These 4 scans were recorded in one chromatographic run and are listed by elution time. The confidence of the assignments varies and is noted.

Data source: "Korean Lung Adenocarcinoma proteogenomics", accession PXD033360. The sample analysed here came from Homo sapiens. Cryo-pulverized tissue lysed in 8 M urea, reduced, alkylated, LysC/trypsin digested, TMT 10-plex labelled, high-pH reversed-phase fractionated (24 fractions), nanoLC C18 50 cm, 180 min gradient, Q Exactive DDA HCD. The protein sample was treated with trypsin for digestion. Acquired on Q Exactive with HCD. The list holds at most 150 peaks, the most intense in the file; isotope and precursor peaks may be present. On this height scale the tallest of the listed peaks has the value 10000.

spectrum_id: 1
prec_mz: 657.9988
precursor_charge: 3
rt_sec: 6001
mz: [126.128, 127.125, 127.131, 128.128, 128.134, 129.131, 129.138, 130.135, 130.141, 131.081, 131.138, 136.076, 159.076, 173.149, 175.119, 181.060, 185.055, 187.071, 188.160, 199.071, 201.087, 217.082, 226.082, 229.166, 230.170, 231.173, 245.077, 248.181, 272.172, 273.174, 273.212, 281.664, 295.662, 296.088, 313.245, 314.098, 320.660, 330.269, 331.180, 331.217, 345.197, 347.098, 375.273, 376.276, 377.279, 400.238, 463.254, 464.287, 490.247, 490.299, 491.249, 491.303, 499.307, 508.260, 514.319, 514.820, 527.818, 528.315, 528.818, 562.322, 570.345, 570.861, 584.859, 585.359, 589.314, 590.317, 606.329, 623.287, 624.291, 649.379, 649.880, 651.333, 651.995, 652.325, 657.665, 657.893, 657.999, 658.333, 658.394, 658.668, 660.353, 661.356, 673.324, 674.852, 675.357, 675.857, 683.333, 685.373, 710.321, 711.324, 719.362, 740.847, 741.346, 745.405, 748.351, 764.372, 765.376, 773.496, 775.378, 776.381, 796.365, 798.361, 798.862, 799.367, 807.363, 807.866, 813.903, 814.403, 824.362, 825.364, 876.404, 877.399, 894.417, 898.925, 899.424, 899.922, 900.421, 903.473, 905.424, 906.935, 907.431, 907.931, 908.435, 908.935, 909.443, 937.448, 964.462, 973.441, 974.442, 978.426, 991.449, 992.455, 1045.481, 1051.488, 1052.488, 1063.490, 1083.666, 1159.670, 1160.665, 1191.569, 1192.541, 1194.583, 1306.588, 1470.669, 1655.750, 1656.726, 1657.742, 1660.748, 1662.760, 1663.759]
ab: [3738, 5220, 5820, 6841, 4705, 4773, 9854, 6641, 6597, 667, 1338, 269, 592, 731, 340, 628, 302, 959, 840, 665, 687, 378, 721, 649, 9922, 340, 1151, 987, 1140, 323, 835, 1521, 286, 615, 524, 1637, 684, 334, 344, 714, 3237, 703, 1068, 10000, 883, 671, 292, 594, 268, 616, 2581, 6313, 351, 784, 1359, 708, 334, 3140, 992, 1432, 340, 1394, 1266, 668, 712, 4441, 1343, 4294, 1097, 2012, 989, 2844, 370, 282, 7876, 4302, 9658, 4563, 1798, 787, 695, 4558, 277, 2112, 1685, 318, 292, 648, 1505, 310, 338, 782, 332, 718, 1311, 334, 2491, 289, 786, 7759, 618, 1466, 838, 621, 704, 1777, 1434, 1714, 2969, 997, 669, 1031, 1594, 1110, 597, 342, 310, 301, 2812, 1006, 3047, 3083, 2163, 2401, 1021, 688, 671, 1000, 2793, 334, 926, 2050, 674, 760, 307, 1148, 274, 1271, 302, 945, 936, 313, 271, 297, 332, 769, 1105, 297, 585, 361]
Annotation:
126.128 tag reporter
127.125 tag reporter
127.131 tag reporter
128.128 tag reporter
128.134 tag reporter
129.131 tag reporter
129.138 tag reporter
130.135 tag reporter
130.141 tag reporter
131.138 tag reporter
136.076 imm. Y
230.170 tag ion
231.173 tag ion isotope
345.197 b1
376.276 y1
377.279 y1 isotope
490.247 b2-H2O
491.303 y2
508.260 b2
606.329 y3
623.287 b3
624.291 b3 isotope
651.995 prec-NH3+++
652.325 prec-NH3+++ isotope
657.665 prec+++
657.999 prec+++ isotope
658.333 prec+++ 2nd isotope
658.668 prec+++ 3rd isotope
674.852 y10++
675.357 y10++ isotope
675.857 y10++ 2nd isotope
683.333 b10++
710.321 b4
711.324 b4 isotope
740.847 b11++
741.346 b11++ isotope
745.405 y4-NH3
796.365 a5
798.361 b12++
798.862 b12++ isotope
799.367 b12++ 2nd isotope
813.903 y12++
814.403 y12++ isotope
824.362 b5
825.364 b5 isotope
903.473 y6-NH3
937.448 b6
1051.488 b7
1052.488 b7 isotope
1192.541 b9-NH3
Best match: (tmt)-DYDSNLNASRDDK(tmt) selected as M+1 (very high, 99%)
Modified residues: a TMT 6/10/11-plex tag on the N-terminus and a TMT 6/10/11-plex tag on K13
Elemental formula: C76[13C]8H133N21[15N]2O31
Theoretical neutral mass: 1969.9747 Da
Bonds covered: 10 of 12

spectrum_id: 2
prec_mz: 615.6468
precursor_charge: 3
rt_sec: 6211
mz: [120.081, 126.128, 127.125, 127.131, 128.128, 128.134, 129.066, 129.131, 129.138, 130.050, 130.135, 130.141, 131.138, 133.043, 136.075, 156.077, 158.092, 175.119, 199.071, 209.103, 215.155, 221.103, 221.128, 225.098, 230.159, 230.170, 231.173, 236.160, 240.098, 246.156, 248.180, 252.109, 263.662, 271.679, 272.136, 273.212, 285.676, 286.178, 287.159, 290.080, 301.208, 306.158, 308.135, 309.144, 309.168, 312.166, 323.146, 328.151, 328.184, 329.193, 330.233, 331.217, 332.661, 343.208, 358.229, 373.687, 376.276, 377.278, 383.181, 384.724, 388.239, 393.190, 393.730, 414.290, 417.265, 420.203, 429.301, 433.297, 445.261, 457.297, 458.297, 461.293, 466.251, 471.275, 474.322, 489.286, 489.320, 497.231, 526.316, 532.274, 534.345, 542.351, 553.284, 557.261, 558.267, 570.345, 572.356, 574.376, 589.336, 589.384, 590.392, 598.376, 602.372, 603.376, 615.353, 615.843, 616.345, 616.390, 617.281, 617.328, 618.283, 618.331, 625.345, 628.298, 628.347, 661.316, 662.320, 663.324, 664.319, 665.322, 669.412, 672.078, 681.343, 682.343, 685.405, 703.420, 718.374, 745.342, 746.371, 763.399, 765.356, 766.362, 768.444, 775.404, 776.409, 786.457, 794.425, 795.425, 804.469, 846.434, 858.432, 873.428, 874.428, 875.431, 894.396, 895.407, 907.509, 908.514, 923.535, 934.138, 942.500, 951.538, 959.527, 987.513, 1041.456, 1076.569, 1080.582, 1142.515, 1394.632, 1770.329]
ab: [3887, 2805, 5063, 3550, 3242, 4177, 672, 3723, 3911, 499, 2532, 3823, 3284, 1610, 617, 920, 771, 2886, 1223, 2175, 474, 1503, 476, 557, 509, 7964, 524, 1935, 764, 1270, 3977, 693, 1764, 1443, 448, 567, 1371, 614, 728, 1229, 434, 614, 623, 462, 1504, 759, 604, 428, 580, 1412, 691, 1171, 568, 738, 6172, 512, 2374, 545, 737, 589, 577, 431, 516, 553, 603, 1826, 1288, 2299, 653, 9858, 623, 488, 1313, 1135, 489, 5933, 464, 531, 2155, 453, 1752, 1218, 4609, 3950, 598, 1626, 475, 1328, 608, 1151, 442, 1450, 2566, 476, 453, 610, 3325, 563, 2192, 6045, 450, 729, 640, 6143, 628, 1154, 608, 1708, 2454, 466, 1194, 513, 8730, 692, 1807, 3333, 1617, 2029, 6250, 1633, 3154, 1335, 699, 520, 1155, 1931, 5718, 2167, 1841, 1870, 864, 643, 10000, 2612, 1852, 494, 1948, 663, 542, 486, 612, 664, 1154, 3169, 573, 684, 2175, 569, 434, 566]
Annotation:
120.081 imm. F
126.128 tag reporter
127.125 tag reporter
127.131 tag reporter
128.128 tag reporter
128.134 tag reporter
129.131 tag reporter
129.138 tag reporter
130.135 tag reporter
130.141 tag reporter
131.138 tag reporter
158.092 y1-NH3
175.119 y1
230.170 tag ion
231.173 tag ion isotope
306.158 y2
323.146 int AHN
331.217 b1
383.181 y6++
388.239 b2
420.203 y3
461.293 a3
471.275 b3-H2O
489.286 b3
557.261 y4
558.267 y4 isotope
574.376 a4
602.372 b4
603.376 b4 isotope
628.298 y5
685.405 b5-H2O
703.420 b5
765.356 y6
766.362 y6 isotope
786.457 b6-H2O
804.469 b6
894.396 y7
923.535 a7
951.538 b7
1041.456 y8
1080.582 b8
1142.515 y9
Best match: (tmt)-TGTITTFEHAHNMR (high, 90%)
Modified residues: a TMT 6/10/11-plex tag on the N-terminus
Elemental formula: C76[13C]4H126N23[15N]O24S
Theoretical neutral mass: 1843.9202 Da
Bonds covered: 13 of 13

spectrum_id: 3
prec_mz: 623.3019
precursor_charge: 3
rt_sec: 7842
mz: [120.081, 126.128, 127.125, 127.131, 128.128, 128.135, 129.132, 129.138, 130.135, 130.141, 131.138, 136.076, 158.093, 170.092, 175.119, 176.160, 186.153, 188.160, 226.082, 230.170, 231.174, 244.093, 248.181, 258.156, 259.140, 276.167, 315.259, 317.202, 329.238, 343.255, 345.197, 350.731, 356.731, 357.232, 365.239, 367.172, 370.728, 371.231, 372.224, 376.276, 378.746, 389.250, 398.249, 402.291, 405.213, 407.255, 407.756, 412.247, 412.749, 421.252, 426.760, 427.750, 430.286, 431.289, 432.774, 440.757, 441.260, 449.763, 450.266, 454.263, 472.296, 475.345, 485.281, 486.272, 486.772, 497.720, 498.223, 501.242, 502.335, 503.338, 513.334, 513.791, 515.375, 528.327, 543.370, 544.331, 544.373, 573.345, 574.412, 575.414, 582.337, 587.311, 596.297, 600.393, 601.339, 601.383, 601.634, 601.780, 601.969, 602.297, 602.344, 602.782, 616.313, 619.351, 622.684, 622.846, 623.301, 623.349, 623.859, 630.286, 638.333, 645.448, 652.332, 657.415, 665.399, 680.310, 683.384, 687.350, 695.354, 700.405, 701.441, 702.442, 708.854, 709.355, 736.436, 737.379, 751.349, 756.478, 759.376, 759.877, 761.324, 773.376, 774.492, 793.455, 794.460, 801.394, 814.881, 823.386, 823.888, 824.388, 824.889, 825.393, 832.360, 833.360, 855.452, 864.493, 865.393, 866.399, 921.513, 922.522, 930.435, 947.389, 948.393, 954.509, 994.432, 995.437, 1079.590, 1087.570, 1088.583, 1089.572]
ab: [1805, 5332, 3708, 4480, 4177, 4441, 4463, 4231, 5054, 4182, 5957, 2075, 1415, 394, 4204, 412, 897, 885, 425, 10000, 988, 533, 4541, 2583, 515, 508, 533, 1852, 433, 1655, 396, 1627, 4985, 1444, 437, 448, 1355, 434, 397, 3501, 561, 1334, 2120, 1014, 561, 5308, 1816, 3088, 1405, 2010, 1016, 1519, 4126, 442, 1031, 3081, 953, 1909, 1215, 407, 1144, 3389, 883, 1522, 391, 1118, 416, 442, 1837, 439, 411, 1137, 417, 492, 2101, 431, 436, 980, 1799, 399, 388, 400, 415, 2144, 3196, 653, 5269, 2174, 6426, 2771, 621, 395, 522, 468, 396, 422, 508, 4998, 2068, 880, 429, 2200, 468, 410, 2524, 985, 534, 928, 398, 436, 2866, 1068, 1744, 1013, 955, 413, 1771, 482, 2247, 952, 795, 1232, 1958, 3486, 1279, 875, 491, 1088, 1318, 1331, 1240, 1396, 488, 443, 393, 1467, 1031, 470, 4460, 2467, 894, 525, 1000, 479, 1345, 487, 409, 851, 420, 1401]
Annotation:
126.128 tag reporter
127.125 tag reporter
127.131 tag reporter
128.128 tag reporter
128.135 tag reporter
129.132 tag reporter
129.138 tag reporter
130.135 tag reporter
130.141 tag reporter
131.138 tag reporter
158.093 y1-NH3
175.119 y1
230.170 tag ion
231.174 tag ion isotope
258.156 y2-CH4SO
315.259 a1
343.255 b1
472.296 b2
486.272 b6++
486.772 b6++ isotope
501.242 y4-CH4SO
573.345 a3
587.311 b8++
601.339 b3
601.634 prec-CH4SO+++
601.969 prec-CH4SO+++ isotope
630.286 y5-CH4SO
700.405 b4
708.854 b10++
709.355 b10++ isotope
761.324 y6-CH4SO
773.376 b11++
832.360 y7-CH4SO
833.360 y7-CH4SO isotope
947.389 y8-CH4SO
948.393 y8-CH4SO isotope
954.509 b6-NH3
Best match: (tmt)-IEEVRDAMENEM(ox)R selected as M+1 (moderate, 80%); else another sequence or form (very low, 20%)

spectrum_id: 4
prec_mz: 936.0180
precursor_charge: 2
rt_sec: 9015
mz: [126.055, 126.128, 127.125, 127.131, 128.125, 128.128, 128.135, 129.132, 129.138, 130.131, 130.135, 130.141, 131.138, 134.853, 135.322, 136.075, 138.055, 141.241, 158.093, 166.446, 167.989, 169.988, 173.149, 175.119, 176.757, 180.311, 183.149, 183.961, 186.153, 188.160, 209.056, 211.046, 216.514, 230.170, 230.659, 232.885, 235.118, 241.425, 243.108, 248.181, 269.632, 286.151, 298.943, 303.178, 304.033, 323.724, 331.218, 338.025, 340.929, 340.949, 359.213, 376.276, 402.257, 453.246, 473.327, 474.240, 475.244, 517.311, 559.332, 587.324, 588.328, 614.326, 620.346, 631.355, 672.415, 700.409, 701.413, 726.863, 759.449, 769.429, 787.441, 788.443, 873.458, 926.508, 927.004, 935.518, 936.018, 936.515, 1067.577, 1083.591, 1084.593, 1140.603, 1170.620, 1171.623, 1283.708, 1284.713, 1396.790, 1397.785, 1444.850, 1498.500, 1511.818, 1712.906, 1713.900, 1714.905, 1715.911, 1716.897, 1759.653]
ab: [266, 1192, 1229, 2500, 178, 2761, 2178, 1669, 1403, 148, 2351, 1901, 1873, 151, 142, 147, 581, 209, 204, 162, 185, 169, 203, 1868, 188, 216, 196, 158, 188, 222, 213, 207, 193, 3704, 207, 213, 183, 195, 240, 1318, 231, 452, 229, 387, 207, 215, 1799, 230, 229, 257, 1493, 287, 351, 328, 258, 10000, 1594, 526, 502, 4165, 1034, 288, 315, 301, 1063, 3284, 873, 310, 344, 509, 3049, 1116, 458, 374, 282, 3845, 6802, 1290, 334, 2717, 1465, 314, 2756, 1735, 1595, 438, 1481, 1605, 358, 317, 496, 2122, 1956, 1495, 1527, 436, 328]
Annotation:
126.128 tag reporter
127.125 tag reporter
127.131 tag reporter
128.125 tag reporter
128.128 tag reporter
128.135 tag reporter
129.132 tag reporter
129.138 tag reporter
130.131 tag reporter
130.135 tag reporter
130.141 tag reporter
131.138 tag reporter
158.093 y1-NH3
175.119 y1
230.170 tag ion
243.108 int NQ
286.151 y2-NH3
303.178 y2
331.218 a1
359.213 b1
453.246 int PINQ
474.240 b2
475.244 b2 isotope
517.311 y4
559.332 a3
587.324 b3
588.328 b3 isotope
614.326 y5-NH3
631.355 y5
672.415 a4
700.409 b4
701.413 b4 isotope
759.449 a5
769.429 b5-H2O
787.441 b5
788.443 b5 isotope
873.458 y7
926.508 prec-H2O++
927.004 prec-H2O++ isotope
935.518 prec++
936.018 prec++ isotope
936.515 prec++ 2nd isotope
1083.591 y9
1084.593 y9 isotope
1170.620 y10
1171.623 y10 isotope
1283.708 y11
1284.713 y11 isotope
1396.790 y12
1397.785 y12 isotope
1511.818 y13
Best match: (tmt)-EDLLSPINQNTLQR selected as M+1 (very high, 99%)
Modified residues: a TMT 6/10/11-plex tag on the N-terminus
Elemental formula: C77[13C]4H137N22[15N]O27
Theoretical neutral mass: 1869.0159 Da
Bonds covered: 10 of 13